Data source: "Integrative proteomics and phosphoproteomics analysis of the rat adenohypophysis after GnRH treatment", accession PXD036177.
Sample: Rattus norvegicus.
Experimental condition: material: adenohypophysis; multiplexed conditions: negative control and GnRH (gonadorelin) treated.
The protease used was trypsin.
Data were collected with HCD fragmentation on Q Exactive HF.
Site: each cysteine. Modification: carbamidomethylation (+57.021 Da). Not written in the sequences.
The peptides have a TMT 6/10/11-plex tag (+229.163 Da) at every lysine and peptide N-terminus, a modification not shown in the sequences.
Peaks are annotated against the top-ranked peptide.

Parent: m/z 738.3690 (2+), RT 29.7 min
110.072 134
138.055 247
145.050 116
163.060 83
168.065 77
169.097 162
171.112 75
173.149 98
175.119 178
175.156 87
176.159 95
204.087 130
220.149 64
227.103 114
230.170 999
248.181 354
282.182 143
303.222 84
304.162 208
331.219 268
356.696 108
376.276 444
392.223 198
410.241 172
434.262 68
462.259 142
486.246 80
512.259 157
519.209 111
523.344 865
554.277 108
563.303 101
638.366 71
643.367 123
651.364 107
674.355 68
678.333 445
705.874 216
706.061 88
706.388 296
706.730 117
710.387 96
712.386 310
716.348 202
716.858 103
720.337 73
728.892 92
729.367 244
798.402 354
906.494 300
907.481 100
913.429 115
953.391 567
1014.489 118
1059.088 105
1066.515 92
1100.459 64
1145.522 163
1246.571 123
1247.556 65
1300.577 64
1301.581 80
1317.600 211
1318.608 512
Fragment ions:
m/z 376.276: y1
m/z 523.344: y2
m/z 638.366: y3
m/z 798.402: y4
m/z 913.429: y5
m/z 1145.522: y7
m/z 331.219: b1
m/z 462.259: b2
m/z 563.303: b3
m/z 678.333: b4
m/z 953.391: b6
m/z 1100.459: b7
m/z 303.222: a1
m/z 434.262: a2
m/z 729.367: p-H2O++
m/z 230.170: intact tag
First choice: TMTDCDFK
Reliability: 99%
Not ruled out: n/a
PTMs: only the fixed ones; Molecular formula: C57[13C]8H104N12[15N]2O20S2; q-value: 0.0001; Source protein: Sulfotransferase 1A1 (Sult1a1, P17988); Position in protein: 279-286; Organism: Rattus norvegicus; Order not fixed by the main ion series: none